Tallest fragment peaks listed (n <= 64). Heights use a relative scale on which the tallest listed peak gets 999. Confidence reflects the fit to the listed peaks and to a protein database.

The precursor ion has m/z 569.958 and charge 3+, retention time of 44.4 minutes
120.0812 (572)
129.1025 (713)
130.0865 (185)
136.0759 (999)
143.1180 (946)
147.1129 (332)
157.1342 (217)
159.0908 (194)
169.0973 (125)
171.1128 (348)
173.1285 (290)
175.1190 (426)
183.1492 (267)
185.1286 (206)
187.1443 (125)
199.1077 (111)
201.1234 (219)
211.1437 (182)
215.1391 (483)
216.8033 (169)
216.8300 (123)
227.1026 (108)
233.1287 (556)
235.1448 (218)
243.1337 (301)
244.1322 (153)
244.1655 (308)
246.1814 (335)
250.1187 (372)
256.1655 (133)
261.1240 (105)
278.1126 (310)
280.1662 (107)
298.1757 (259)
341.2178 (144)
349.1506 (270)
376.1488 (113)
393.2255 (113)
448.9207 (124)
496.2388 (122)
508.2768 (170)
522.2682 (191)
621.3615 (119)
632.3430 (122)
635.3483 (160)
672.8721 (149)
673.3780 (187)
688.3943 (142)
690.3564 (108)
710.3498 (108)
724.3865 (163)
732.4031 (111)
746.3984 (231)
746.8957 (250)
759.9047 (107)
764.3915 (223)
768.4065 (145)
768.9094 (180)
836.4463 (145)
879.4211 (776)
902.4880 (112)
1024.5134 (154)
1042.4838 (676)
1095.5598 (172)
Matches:
* NYAPISPENTIFDVK: 0.99
Chemical formula: C78H118N18O25
Intensity explained: 30%
Cleavages seen: 7 of 14
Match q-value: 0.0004
Protein: Bip/Heat shock protein 70 / Zinc finger/ C3HC4 type (QR46_0237, A0A132P0C8)
Species: Giardia duodenalis
Annotation: Imm-F = 120.08; y1-H2O = 129.10; y1-NH3 = 130.09; Imm-Y = 136.08; y1 = 147.11; y2 = 246.18; a2 = 250.12; b2 = 278.11; int(PIS-H2O) = 280.17; int(PIS) = 298.18; b3 = 349.15; y4 = 508.28; y5 = 621.36; y7 = 836.45

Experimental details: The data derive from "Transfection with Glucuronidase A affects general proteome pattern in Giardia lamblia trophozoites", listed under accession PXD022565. The sample originates from Giardia duodenalis assemblage B. Sample conditions: strain: WBC6; material: trophozoites; genotype: wild type (untransfected); medium: modified TYI-S-33. Proteolytic enzyme: trypsin. The mass spectrometer used was Q Exactive HF, with HCD as the fragmentation method.